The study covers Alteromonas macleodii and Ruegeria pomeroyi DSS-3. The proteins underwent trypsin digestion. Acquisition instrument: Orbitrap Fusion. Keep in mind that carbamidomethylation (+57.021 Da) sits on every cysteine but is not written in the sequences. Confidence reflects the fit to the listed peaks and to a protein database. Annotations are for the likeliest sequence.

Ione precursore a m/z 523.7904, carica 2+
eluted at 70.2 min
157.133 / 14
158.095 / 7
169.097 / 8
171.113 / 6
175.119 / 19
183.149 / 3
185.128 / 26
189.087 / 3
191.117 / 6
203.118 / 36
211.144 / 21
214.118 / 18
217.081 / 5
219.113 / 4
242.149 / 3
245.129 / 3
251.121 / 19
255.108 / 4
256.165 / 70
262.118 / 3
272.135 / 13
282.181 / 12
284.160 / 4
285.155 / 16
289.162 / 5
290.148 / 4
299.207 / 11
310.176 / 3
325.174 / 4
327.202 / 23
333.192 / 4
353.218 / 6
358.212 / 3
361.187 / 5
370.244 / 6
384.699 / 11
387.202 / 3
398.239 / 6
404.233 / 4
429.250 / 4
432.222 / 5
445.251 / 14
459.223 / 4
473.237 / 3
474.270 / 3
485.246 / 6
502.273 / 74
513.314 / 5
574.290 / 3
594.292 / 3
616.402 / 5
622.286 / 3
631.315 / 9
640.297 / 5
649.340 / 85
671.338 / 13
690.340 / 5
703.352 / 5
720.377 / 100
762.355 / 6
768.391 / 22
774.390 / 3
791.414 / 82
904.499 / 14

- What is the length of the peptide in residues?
  Number of residues: 11.

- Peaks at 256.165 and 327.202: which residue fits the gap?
  For a gap of 71.037, the match is alanine (A), with residue mass 71.037.

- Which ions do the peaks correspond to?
  y1 +R at 175.12, y2 +N at 289.16, y4 +GV at 445.25, y5 +G at 502.27, y6 +F at 649.34, y6 2+ at 325.17, y7 +A at 720.38, y8 +A at 791.41, y9 +L at 904.50, b3 +AAL at 256.17, b4 +A at 327.20, b5 +A at 398.24, y1-NH3 at 158.10, y2-NH3 at 272.14, y5-NH3 at 485.25, y7-NH3 at 703.35, y8-NH3 at 774.39, a4 at 299.21, a5 at 370.24, AL-CO internal at 157.13, AL internal at 185.13, AF-CO internal at 191.12, VN internal at 214.12, AF internal at 219.11, FGG internal at 262.12, AAF internal at 290.15, FGGV internal at 361.19

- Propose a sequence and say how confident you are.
  AALAAFGGVNR - 0.99